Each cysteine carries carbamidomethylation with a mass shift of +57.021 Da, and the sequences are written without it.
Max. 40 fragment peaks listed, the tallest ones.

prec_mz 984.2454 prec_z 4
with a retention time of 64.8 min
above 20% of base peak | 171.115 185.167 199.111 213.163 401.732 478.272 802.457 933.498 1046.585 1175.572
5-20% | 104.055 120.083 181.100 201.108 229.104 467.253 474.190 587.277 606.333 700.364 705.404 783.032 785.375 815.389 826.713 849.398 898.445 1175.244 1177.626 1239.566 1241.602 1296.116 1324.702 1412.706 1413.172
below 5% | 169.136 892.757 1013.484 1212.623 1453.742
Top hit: VLPTPMMNIIN(deam)GGSHADNKVDFQEFMIMPVGAPSFK
Assignment confidence: possible
Alternative assignments: VLPTPMMN(deam)IINGGSHADNKVDFQEFMIMPVGAPSFK - unlikely; VLPTPMMNIINGGSHADN(deam)KVDFQEFMIMPVGAPSFK - unlikely
What each peak is for the first candidate: 802.46 y8, 185.17 a2, 933.50 y9, 199.11 int. PT, 478.27 y4, 171.12 int. PT-CO, 213.16 b2, 1175.57 y32^3+ M+1, 1046.59 y10, 401.73 y8^2+, 606.33 y6, 1177.63 y11, 587.28 int. PMMNI, 1324.70 y12, 120.08 Imm-F, 229.10 int. PM, 1175.24 y32^3+, 467.25 y9^2+, 474.19 int. PMMN, 700.36 int. PMMNII, 705.40 y7, 181.10 int. PT-H2O, 201.11 int. PM-CO, 104.06 Imm-M, 1453.74 y13

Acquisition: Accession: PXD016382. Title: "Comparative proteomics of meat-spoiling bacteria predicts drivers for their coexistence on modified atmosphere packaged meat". Conditions of this sample: material: bacterial cells; medium: meat simulation medium; time: exponential growth phase. enzyme=trypsin. Spectra were recorded on Q Exactive HF-X using HCD fragmentation.